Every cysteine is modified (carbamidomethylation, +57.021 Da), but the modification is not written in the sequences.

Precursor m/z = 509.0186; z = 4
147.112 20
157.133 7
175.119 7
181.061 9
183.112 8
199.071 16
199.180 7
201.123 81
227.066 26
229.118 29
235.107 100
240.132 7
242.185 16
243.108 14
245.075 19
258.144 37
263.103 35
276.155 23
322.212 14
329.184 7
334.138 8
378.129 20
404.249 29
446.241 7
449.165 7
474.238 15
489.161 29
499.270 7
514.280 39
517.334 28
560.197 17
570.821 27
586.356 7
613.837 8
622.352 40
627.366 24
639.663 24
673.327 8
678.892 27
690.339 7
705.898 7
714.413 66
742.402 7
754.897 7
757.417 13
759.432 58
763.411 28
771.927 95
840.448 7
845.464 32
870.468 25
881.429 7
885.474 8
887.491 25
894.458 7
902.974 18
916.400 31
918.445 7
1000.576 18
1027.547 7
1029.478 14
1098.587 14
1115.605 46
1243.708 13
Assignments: 147.11 = y1, 201.12 = a2, 227.07 = internal-ED-H2O, 229.12 = b2, 235.11 = internal-DF-CO, 242.19 = internal-LK, 243.11 = internal-QN, 245.08 = internal-ED, 258.14 = y2-H2O, 263.10 = internal-DF, 276.16 = y2, 334.14 = internal-FDA, 378.13 = internal-DFD, 404.25 = y3, 449.17 = internal-DFDA, 517.33 = y4, 613.84 = y10-NH3²⁺, 622.35 = y10²⁺, 678.89 = y11²⁺, 705.90 = y12-NH3²⁺, 714.41 = y12²⁺, 742.40 = y6-NH3, 759.43 = y6, 763.41 = y13-NH3²⁺, 771.93 = y13²⁺, 845.46 = y14²⁺, 870.47 = y7-NH3, 887.49 = y7, 894.46 = y15-NH3²⁺, 902.97 = y15²⁺, 918.45 = b8, 1000.58 = y8, 1098.59 = y9-NH3, 1115.61 = y9, 1243.71 = y10
Peptide: VEDFDALKDIQNQLKEK
Assignment confidence: 0.99
Chemical formula: C89H145N23O31
Monoisotopic mass: 2032.0477 Da
Matched intensity: 73%
Precursor neutral mass: 2032.045 Da
Order taken from the database: V1-E2, N12-Q13

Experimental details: The specimen is from Homo sapiens. Sample conditions: material: extracellular vesicles from monocyte-derived macrophages. The protease used was trypsin. The fragments were produced by HCD.